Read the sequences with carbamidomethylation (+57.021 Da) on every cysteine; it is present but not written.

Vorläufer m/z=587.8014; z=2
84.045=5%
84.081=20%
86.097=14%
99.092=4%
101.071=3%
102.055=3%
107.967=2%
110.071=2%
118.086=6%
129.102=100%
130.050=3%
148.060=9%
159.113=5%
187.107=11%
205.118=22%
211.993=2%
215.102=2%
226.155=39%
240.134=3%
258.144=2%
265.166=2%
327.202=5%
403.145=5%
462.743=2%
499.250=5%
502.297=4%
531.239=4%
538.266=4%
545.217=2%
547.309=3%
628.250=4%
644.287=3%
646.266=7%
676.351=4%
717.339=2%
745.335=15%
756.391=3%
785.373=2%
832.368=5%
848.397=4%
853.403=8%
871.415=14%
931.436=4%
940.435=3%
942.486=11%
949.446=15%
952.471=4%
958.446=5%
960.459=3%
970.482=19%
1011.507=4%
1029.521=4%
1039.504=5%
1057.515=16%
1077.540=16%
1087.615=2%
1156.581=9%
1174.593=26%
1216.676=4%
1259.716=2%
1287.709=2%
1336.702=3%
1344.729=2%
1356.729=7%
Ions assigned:
y(1)	118.09
y(2)	205.12
y(5)	547.31
y(6)	676.35
y(8)	848.40
y(9)	949.45
y(10)	1077.54
b(2)	226.16
b(3)	327.20
b(5)	499.25
b(7)	756.39
b(8)	871.42
b(9)	970.48
b(10)	1057.52
y(2)-H2O	187.11
y(9)-H2O	931.44
b(8)-H2O	853.40
b(9)-H2O	952.47
b(10)-H2O	1039.50
a(9)	942.49
a(10)	1029.52
prec	1174.59
int(TGDE)	403.15
E-H2O immonium	84.05
K-NH3 immonium	84.08
E immonium	102.06
Sequences that fit:
1. PKTGDEKDVSV: 99%
PTMs: none | Molecular formula: C49H83N13O20 | Monoisotopic mass: 1173.5877 Da | Precursor mass error: +0.4 ppm | Intensity explained: 52% | Backbone bonds with an ion: 9 of 10 | Measured neutral mass: 1173.588 Da | Termini: one end was not made by the enzyme

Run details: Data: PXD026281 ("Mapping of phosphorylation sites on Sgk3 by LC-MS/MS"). The sample derives from Homo sapiens. Experimental condition: strain: HEK 293T cells (expression host); material: purified recombinant Sgk3 protein; extract: GluC digest. The protein sample was treated with Glu-C for digestion. MS used: Q Exactive. The software merged each recognised isotope cluster into one peak at charge 1.